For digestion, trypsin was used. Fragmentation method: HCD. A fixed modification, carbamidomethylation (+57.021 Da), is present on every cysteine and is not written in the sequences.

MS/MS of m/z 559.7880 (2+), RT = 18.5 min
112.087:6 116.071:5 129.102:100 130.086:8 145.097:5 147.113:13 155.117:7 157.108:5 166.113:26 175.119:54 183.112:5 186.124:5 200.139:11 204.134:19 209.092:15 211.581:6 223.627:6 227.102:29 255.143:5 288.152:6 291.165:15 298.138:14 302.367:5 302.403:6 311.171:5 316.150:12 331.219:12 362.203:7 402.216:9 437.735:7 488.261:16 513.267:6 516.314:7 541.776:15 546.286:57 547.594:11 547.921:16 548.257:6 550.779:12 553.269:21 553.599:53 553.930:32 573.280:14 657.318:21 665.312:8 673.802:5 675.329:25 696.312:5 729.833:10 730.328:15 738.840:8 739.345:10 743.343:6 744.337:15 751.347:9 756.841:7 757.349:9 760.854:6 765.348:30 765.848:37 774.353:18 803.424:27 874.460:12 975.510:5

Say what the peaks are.
147.113 y1, 204.134 y2, 291.165 y3, 362.203 y4, 546.286 y6, 675.329 y7, 803.424 y8, 402.216 y8++, 874.460 y9, 437.735 y9++, 975.510 y10, 488.261 y10++, 316.150 b3, 573.280 b5, 129.102 y1-H2O, 130.086 y1-NH3, 186.124 y2-H2O, 657.318 y7-H2O, 227.102 b2-H2O, 298.138 b3-H2O, 116.071 a1, 288.152 a3, 550.779 precursor-H2O++

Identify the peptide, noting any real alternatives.
(ac)-TTAKEPSASGK
Estimated confidence: 0.99

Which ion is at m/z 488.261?
The m/z 488.261 peak is y10++, meaning the last 10 residues (TAKEPSASGK), charge 2+.

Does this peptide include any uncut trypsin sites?
1, located after K4.